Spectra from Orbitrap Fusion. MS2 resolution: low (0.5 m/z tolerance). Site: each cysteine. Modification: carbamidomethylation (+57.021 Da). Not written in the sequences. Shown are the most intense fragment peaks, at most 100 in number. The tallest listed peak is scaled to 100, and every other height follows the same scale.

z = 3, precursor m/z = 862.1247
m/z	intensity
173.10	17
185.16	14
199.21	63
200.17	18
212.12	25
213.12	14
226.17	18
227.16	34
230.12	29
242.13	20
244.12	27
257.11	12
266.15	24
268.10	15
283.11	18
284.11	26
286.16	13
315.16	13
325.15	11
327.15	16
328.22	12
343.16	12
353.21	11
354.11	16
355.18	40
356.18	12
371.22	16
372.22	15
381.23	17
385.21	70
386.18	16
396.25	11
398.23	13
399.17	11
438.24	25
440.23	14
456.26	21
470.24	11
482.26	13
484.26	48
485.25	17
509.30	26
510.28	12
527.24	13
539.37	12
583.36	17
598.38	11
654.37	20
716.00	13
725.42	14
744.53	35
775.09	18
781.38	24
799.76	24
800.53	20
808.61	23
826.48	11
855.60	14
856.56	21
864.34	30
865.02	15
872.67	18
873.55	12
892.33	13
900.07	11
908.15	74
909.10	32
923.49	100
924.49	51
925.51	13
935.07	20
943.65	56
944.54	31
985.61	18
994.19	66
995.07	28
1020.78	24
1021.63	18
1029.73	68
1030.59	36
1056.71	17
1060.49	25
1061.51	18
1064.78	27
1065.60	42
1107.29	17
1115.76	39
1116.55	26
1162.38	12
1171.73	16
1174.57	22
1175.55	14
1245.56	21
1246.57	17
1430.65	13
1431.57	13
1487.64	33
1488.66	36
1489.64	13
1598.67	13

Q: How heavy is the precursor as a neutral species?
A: 2583.352 Da [(m/z − 1.00728) × 3].

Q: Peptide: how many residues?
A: The peptide is 26 residues long.

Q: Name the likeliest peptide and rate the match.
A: LLQTAATAAQQGGQANHPTAAVVTEK(+8.01)
Conf.: 99%
Also possible: n/a

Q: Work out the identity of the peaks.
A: 199.21 a2; 227.16 b2; 266.15 y2-H2O; 284.11 y2; 355.18 b3; 356.18 b3 isotope; 385.21 y3; 386.18 y3 isotope; 438.24 b4-H2O; 456.26 b4; 484.26 y4; 485.25 y4 isotope; 509.30 b5-H2O; 527.24 b5; 583.36 y5; 598.38 b6; 654.37 y6; 716.00 y14++; 725.42 y7; 744.53 y15++; 808.61 y16++; 826.48 y8; 872.67 y17++; 908.15 y18++; 923.49 y9; 924.49 y9 isotope; 943.65 y19++; 994.19 y20++; 1029.73 y21++; 1060.49 y10; 1061.51 y10 isotope; 1115.76 y23++; 1174.57 y11; 1175.55 y11 isotope; 1245.56 y12; 1246.57 y12 isotope; 1430.65 y14; 1431.57 y14 isotope; 1487.64 y15; 1488.66 y15 isotope

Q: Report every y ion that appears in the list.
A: y2, y3, y4, y5, y6, y7, y8, y9, y10, y11, y12, y14, y15, y16, y17, y18, y19, y20, y21 and y23.

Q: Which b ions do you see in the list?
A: b2, b3, b4, b5 and b6.